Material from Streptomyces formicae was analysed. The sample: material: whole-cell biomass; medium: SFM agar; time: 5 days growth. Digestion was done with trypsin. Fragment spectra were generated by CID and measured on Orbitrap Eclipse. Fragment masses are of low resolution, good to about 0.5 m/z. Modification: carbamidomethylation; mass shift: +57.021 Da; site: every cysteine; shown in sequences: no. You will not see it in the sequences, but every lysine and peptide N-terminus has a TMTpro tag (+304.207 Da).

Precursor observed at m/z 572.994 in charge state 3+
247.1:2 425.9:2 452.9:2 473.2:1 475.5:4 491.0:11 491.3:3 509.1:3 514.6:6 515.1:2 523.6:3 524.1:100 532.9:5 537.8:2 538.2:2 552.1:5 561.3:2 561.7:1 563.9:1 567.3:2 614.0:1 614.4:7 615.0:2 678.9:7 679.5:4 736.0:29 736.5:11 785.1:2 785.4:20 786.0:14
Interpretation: IKVDYENVE (firm)
Modified residues: only the fixed ones
Share of listed intensity explained: 68%
Bond coverage: 6 of 8
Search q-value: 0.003
Organism: Streptomyces formicae
Measured neutral mass: 1715.960 Da
Specificity: one end was not made by the enzyme
Interpreted peaks: b(4)-H2O++ 524.1, b(7)++ 736.0, b(8)++ 785.4, b(6)++ 678.9, b(5)++ 614.4, b(4)++ 532.9, b(3)++ 475.5, y(2) 247.1